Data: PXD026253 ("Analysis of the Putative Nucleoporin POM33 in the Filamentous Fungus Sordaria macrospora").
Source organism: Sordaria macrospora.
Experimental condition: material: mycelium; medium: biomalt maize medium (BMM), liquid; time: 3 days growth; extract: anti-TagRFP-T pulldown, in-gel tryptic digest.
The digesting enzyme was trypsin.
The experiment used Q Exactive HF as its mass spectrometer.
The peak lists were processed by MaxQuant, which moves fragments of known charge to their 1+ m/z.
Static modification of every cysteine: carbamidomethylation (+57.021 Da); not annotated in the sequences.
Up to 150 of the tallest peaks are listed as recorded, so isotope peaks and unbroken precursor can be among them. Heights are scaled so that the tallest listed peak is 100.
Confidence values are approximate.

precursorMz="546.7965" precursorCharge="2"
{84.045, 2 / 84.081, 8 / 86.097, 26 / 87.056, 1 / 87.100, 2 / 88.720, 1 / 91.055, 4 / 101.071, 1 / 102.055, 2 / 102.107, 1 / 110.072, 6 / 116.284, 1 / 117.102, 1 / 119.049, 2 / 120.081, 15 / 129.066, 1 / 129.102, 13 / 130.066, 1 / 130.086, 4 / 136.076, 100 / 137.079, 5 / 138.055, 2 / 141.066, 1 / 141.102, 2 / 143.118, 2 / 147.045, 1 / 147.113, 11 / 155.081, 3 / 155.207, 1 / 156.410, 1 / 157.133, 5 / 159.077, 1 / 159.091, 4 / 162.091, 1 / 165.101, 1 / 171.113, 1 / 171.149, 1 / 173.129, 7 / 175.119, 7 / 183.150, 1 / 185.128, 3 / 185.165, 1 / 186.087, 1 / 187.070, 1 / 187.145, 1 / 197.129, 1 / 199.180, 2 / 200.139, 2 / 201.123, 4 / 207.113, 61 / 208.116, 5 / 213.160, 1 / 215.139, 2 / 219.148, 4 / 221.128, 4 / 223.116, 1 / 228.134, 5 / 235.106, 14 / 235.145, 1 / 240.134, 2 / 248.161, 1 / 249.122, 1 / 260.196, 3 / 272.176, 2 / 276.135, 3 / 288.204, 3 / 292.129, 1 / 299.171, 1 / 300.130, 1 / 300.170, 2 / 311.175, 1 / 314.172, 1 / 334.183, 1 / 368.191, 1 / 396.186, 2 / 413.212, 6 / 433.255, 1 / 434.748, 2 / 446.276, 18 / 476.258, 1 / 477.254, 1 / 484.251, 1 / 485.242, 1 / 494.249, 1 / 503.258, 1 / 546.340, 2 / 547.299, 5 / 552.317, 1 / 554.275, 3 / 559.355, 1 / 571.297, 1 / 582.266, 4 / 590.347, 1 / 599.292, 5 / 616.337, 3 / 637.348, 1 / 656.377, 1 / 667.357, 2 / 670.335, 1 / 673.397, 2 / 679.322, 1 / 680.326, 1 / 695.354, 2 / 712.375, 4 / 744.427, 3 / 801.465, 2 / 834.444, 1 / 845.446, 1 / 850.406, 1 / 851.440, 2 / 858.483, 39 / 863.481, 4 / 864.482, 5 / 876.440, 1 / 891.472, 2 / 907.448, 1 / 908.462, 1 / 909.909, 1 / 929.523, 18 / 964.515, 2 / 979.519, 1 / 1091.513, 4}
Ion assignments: 147.113 [y1 +K]; 260.196 [y2 +L]; 446.276 [y3 +W]; 559.355 [y4 +I]; 673.397 [y5 +N]; 744.427 [y6 +A]; 801.465 [y7 +G]; 858.483 [y8 +G]; 929.523 [y9 +A]; 235.106 [b2 +YA]; 292.129 [b3 +G]; 129.102 [y1-H2O]; 130.086 [y1-NH3]; 656.377 [y5-NH3]; 207.113 [a2]; 101.071 [internal-AG-CO]; 129.066 [internal-AG]; 186.087 [internal-AN]; 200.139 [internal-NI-CO]; 228.134 [internal-NI]; 272.176 [internal-IW-CO]; 299.171 [internal-ANI]; 300.130 [internal-GGAN]; 300.170 [internal-IW]; 84.081 [imm(K-NH3)]; 86.097 [imm(L/I)]; 87.056 [imm(N)]; 136.076 [imm(Y)]; 159.091 [imm(W)]; 87.100 [imm(L/I) M+1]; 137.079 [imm(Y) M+1]; 208.116 [a2 M+1]
Possible identities:
#1 YAGGANIWLK, 0.99
Molecular formula: C52H77N13O13 | Backbone bonds with an ion: 9 of 9 | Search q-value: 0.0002 | From protein: Tryptophan synthase (SMACR_08139, A0A8S8ZDN7) | Location: 372-381 | Taxon: Sordaria macrospora | Observed mass: 1091.578 Da | Residues whose order the peaks leave open: none